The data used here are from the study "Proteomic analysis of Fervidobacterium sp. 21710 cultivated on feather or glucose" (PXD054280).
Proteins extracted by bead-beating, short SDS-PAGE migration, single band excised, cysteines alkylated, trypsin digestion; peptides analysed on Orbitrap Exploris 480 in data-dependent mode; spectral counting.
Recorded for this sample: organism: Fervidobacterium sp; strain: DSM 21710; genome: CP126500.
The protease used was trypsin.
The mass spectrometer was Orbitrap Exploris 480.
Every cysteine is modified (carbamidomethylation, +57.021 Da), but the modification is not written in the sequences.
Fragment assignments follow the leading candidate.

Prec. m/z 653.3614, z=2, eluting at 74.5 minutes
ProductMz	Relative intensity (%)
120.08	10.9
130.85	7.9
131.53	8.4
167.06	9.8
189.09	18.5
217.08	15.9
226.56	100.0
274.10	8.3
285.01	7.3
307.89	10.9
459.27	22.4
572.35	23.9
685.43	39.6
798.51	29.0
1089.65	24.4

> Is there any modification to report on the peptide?
No reportable modification.

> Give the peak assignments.
F immonium = 120.08; a2 = 189.09; b2 = 217.08; b3 = 274.10; y4 = 459.27; y5 = 572.35; y6 = 685.43; y7 = 798.51

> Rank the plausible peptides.
SEGSFILLGQVR
Confidence: high
Next best: none found

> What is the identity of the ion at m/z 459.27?
mz=459.27; ion=y4; description=the last 4 residues (GQVR), charge 1+

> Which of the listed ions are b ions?
b2 and b3.

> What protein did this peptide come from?
Ferredoxin (JM64_02090, A0A172T237, Fervidobacterium pennivorans), residues 468 to 479; the same sequence is also encoded elsewhere (other genes: 4).

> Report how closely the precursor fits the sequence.
From the calculated m/z, 653.3617, an error of -0.5 ppm follows.